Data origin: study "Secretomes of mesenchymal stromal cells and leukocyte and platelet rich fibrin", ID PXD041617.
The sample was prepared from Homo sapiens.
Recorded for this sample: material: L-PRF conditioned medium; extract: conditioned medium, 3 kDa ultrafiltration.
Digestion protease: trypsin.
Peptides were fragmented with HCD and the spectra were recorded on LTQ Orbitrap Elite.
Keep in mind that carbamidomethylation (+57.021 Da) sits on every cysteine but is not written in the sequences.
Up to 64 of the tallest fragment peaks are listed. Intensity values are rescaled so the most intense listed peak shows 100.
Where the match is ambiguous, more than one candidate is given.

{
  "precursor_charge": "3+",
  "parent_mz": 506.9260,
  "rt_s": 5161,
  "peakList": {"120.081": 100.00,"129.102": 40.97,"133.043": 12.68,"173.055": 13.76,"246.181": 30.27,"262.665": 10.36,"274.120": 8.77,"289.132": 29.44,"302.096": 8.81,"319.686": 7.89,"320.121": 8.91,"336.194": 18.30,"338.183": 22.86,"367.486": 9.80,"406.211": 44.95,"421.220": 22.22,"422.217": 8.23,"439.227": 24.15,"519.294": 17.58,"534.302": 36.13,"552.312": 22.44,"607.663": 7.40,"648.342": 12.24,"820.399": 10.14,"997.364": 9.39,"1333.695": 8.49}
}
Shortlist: {"SLHTLFGDELCKV": 0.99}
Modifications: only the fixed ones | Formula: C67H107N17O21S | Calculated monoisotopic mass: 1517.7548 Da | Mass error: +0.9 ppm | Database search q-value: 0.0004 | From protein: Albumin (ALB, P02769) | Residues: 89-101 | Residues whose order the peaks leave open: S1-H3, G7-D8, K12-V13
Assignments: {"imm. F": 120.081, "imm. C(cam)": 133.043, "internal GD": 173.055, "y2": 246.181, "internal LC": 274.120, "internal CK": 289.132, "internal GDE": 302.096, "b3": 338.183, "y3": 406.211, "b4-H2O": 421.220, "b4": 439.227, "y4": 519.294, "b5-H2O": 534.302, "b5": 552.312, "y5": 648.342, "y7": 820.399}